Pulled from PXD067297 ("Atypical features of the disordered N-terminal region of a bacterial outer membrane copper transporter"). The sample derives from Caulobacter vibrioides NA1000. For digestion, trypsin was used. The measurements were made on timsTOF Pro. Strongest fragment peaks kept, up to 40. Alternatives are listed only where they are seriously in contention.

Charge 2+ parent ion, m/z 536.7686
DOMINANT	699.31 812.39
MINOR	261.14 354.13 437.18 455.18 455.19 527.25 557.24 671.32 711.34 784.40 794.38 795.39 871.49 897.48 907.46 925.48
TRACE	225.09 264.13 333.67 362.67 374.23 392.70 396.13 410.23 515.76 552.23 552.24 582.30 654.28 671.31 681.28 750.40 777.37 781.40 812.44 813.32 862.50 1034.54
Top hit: SHETPFLLE
Estimated confidence: confident, 99%
Alternative assignments: none close
Modified residues: none
Molecular formula: C49H73N11O16
Calculated mass: 1071.5237 Da
Error: -1.0 ppm
Intensity explained: 67%
Bond coverage: 6 of 8
Protein's organism: Caulobacter vibrioides
Neutral mass: 1071.523 Da
Peptide ends: one end was not made by the enzyme
Stretches of unproven order: S1-E3
Identified fragments: 261.14: y2 | 354.13: b3 | 374.23: y3 | 437.18: b4-18 | 455.19: b4 | 552.24: b5 | 699.31: b6 | 784.40: a7 | 794.38: b7-18 | 812.39: b7 | 897.48: a8 | 907.46: b8-18 | 925.48: b8